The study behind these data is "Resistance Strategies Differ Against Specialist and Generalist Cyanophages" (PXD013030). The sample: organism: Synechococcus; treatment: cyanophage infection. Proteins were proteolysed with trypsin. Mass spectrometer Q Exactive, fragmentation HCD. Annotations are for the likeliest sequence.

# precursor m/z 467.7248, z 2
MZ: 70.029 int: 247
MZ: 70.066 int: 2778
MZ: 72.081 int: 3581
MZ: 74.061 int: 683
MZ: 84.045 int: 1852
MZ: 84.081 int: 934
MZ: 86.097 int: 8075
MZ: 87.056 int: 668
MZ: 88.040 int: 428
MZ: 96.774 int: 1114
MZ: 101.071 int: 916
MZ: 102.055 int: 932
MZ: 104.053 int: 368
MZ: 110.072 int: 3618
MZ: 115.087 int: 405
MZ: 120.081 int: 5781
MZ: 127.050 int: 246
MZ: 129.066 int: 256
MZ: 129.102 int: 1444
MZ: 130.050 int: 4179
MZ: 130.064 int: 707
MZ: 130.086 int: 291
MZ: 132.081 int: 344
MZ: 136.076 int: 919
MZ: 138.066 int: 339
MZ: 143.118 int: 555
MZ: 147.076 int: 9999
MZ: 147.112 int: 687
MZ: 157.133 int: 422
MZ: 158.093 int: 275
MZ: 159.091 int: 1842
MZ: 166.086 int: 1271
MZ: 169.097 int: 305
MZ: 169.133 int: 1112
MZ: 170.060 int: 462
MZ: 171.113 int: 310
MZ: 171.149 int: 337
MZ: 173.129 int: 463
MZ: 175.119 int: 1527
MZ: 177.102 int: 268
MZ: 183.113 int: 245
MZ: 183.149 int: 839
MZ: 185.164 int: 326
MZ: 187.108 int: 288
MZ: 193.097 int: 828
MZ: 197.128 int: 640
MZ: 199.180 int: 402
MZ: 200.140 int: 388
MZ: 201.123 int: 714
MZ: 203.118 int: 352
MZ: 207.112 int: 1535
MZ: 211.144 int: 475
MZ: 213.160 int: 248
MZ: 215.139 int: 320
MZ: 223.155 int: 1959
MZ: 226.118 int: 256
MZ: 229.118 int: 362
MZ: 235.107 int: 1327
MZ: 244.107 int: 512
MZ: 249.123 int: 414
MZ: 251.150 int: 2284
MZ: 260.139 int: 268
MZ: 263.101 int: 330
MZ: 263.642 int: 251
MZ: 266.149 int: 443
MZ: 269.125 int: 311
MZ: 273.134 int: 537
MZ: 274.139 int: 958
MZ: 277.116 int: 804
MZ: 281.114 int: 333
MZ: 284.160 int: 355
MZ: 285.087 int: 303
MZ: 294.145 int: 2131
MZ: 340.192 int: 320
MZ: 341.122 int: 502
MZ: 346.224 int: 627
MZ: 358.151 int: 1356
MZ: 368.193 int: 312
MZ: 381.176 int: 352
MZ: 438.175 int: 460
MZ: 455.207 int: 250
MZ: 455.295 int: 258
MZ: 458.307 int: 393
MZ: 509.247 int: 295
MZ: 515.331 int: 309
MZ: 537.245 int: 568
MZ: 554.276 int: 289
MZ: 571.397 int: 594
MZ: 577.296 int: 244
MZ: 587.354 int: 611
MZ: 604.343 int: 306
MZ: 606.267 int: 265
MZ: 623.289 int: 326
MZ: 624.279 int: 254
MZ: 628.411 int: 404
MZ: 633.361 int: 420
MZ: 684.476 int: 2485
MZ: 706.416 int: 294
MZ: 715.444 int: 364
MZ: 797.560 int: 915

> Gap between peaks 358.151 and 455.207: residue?
gap=97.056; residue=proline (P); residue mass=97.053

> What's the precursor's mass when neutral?
The calculation (m/z − 1.00728) × 2 returns 933.435 Da.

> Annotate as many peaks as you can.
immonium P 70.07
immonium V 72.08
immonium Q-NH3 84.05
immonium N 87.06
immonium Q 101.07
immonium F 120.08
y1-H2O 129.07
y1-NH3 130.05
y1 147.08
immonium W 159.09
b2 244.11
internal PVS-H2O 266.15
internal GNP 269.13
y2-NH3 277.12
internal PVS 284.16
y2 294.15
b3-NH3 341.12
b3 358.15
internal GNPV 368.19
y3 381.18
b4-NH3 438.18
b4 455.21
b5-NH3 537.25
b5 554.28
y5 577.30
b6-H2O 623.29
b6-NH3 624.28

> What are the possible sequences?
WGNPVSFQ
Confidence: 99%

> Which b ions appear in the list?
b2, b3, b4 and b5.

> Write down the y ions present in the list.
y1, y2, y3 and y5.

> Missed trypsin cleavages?
Missed cleavages: none.

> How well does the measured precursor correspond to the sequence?
Calculation gives m/z 467.7245, hence an error of +0.6 ppm.